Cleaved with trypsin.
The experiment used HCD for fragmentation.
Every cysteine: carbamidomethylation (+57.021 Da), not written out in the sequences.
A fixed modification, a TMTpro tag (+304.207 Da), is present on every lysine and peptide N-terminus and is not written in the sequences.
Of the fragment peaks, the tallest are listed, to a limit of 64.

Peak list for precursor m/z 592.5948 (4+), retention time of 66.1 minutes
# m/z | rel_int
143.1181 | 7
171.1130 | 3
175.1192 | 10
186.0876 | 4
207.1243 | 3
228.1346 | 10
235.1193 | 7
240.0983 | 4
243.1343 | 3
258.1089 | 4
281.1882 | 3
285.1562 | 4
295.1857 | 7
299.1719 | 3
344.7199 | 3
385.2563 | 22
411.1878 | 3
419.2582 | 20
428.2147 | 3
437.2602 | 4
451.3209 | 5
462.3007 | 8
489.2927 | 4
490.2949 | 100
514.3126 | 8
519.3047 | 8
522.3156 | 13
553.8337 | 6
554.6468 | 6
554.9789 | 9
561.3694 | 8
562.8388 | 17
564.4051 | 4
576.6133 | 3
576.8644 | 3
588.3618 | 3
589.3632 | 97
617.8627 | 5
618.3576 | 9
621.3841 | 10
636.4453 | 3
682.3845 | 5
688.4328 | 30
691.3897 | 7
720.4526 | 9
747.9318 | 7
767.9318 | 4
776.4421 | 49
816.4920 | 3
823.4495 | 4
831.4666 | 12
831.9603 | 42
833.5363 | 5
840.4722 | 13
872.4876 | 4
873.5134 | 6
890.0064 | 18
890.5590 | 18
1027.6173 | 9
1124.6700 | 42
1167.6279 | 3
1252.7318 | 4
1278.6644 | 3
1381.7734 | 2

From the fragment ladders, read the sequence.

The 4+ precursor ion, m/z 592.5948, has neutral mass 2366.350 Da.

y-ion series, C-terminus onward, starting at 19.018 (water plus a proton):
y1 175.1192: +156.1014 = R
y3 385.2563: +210.1371 = a gap consistent with L/I + P
y4 522.3156: +137.0593 = H
y5 621.3841: +99.0685 = V
y6 720.4526: +99.0685 = V
y7 833.5363: +113.0837 = L/I
y8 890.5590: +57.0227 = G
y9 1027.6173: +137.0583 = H
y10 1124.6700: +97.0527 = P
y11 1252.7318: +128.0618 = Q
y12 1381.7734: +129.0416 = E
Last y -> MH+ (whole peptide): 985.58 = an unresolved gap

Beginning at a proton (1.007), read the b ions from the N-terminus:
b1 419.2582: +418.2509 = N with the terminal +304.21
b2 490.2949: +71.0367 = A
b3 589.3632: +99.0683 = V
b4 688.4328: +99.0696 = V
b5 816.4920: +128.0592 = Q
b6 873.5134: +57.0214 = G

b 873.5134 plus y 1381.7734 differs from the neutral mass plus two protons by 113.08 = L/I

These singly charged ions give only part of the sequence: NAVVQGLEQPHGLVVH(210.1371 Da)R. Each L may be isoleucine.

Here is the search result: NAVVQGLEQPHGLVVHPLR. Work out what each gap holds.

The gap of 210.1371 is PL, calculated 210.137.
Whole peptide: calculated 2366.351 Da, measured 2366.350.

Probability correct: 99%
Labelled peaks: 143.1181 -> int(AV-CO); 171.1130 -> int(AV); 175.1192 -> y1; 186.0876 -> int(QG); 207.1243 -> int(PH-CO); 228.1346 -> int(VQ); 235.1193 -> int(PH); 240.0983 -> int(EQ-H2O); 243.1343 -> int(LE); 258.1089 -> int(EQ); 285.1562 -> int(VQG); 299.1719 -> int(QGL); 385.2563 -> y3; 419.2582 -> b1; 428.2147 -> int(QGLE); 462.3007 -> a2; 490.2949 -> b2; 514.3126 -> y9^2; 522.3156 -> y4; 561.3694 -> a3; 562.8388 -> y10^2; 589.3632 -> b3; 618.3576 -> y11-NH3^2; 621.3841 -> y5; 682.3845 -> y12-H2O^2; 688.4328 -> b4; 691.3897 -> y12^2; 720.4526 -> y6; 747.9318 -> y13^2; 776.4421 -> y14^2; 816.4920 -> b5; 831.4666 -> y15-H2O^2; 831.9603 -> y15-NH3^2; 833.5363 -> y7; 840.4722 -> y15^2; 873.5134 -> b6; 890.0064 -> y16^2; 890.5590 -> y8; 1027.6173 -> y9; 1124.6700 -> y10; 1252.7318 -> y11; 1381.7734 -> y12